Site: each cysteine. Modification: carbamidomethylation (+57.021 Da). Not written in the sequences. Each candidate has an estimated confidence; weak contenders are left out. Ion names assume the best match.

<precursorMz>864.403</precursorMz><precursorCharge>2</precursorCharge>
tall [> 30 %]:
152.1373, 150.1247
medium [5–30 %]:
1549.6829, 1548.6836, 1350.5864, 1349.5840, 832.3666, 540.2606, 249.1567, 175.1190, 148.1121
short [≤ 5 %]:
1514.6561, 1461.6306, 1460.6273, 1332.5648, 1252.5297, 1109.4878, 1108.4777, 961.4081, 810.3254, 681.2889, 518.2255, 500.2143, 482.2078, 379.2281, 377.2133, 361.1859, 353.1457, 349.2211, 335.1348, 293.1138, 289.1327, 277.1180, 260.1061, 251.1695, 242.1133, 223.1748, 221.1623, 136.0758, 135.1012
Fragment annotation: y1 +R 175.1190, y4 +YAM 540.2606, y6 +YE 832.3666, y7 +E 961.4081, y8 +F 1108.4777, y10 +GS 1252.5297, y11 +P 1349.5840, y13 +AQ 1548.6836, b2 +[+32.0564]-FA 251.1695, b3 +Q 379.2281, y2-17 289.1327, y11-17 1332.5648, y12-17 1460.6273, a1 152.1373, a2 223.1748, internal PGS 242.1133, internal PGSFE 518.2255, internal PGSFEY 681.2889, imm. Y 136.0758, y8 13C 1109.4878, y11 13C 1350.5864, y12-17 13C 1461.6306, y13 13C 1549.6829
Call: [+32.0564]-FAQPGSFEYEYAMR
Confidence: 90%
Modifications: a deuterated dimethyl label on the N-terminus; Chemical formula: C80H106[2H]4N18O23S; Matched intensity: 53%; Organism: Mus musculus

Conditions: Taxon: Mus musculus. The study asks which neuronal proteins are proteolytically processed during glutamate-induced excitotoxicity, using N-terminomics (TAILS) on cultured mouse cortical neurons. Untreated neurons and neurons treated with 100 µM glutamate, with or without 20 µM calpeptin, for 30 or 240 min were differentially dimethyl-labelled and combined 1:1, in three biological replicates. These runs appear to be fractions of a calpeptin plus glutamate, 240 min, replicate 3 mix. The peptides result from digestion with trypsin. Fragmentation by HCD; spectra measured on LTQ Orbitrap.